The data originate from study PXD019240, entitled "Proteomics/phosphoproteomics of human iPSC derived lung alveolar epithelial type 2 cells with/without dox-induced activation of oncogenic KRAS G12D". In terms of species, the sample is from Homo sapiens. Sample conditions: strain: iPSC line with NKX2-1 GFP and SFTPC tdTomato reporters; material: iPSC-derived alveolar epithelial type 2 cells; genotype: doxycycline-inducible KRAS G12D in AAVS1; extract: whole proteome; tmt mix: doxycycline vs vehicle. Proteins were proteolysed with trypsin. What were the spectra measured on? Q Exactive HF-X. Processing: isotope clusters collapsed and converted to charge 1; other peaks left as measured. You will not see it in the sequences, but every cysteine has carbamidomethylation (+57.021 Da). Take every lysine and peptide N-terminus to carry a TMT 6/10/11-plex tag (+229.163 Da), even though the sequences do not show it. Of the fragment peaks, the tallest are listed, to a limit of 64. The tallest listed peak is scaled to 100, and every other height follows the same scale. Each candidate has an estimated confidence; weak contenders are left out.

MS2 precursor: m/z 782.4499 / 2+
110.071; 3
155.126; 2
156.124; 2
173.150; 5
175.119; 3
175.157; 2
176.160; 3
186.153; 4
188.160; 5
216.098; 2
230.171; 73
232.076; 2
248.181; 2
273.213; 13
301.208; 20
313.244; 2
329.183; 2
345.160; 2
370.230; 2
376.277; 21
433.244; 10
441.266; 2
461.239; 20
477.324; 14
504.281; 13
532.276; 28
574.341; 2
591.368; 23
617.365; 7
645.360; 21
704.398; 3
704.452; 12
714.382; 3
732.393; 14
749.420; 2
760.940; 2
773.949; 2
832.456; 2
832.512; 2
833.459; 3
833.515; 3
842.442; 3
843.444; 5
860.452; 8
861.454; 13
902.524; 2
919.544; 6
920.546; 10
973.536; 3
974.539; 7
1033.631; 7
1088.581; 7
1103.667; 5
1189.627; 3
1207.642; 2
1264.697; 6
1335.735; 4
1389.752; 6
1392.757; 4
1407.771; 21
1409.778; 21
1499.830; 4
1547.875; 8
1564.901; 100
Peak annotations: 376.277 y1 +K; 477.324 y2 +T; 591.368 y3 +N; 704.452 y4 +I; 832.512 y5 +Q; 919.544 y6 +S; 1103.667 y8 +AL; 301.208 b1 +A; 461.239 b2 +C; 532.276 b3 +A; 645.360 b4 +L; 732.393 b5 +S; 860.452 b6 +Q; 973.536 b7 +I; 574.341 y3-NH3; 902.524 y6-NH3; 714.382 b5-H2O; 842.442 b6-H2O; 273.213 a1; 433.244 a2; 504.281 a3; 617.365 a4; 704.398 a5; 832.456 a6; 216.098 int(SQ); 232.076 int(CA); 329.183 int(LSQ); 345.160 int(CAL); 230.171 intact tag
Proposed peptide: ACALSQINTK (confidence 0.99)
Mods: only the fixed ones; Elemental formula: C61[13C]8H120N16[15N]2O20S; Theoretical neutral mass: 1562.8856 Da; Explained intensity: 55%; Bond coverage: 9 of 9; Neutral mass: 1562.885 Da; Stretches of unproven order: none